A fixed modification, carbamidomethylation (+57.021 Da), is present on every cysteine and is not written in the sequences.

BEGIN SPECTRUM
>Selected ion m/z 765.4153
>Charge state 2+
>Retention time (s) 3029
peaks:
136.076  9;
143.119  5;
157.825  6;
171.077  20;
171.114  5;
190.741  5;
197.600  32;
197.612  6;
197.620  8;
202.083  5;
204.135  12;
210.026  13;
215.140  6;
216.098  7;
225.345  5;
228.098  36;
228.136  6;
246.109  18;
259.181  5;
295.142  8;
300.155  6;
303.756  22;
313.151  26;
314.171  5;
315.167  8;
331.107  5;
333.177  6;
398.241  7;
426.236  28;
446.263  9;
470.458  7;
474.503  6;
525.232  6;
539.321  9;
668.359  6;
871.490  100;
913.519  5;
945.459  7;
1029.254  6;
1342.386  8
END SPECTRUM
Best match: STGLNSVPSQILEGK (prob. 90%)
Mods: none
Monoisotopic mass: 1528.8097 Da
Bonds covered: 5 of 14
Explained peaks:
y2	204.14
y3	333.18
y4	446.26
y8	871.49
b3	246.11
y3-18	315.17
b2-18	171.08
b3-18	228.10
int(GL-28)	143.12
int(GL)	171.11
int(NS)	202.08
int(SQ)	216.10
int(LN)	228.14
int(PSQ-18)	295.14
int(LEG)	300.16
int(PSQ)	313.15
int(PSQI)	426.24
int(PSQIL)	539.32
int(PSQILE)	668.36

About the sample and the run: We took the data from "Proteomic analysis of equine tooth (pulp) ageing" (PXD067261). Species of origin: Equus caballus. Digestion enzyme: trypsin. Instrument used: Q Exactive HF.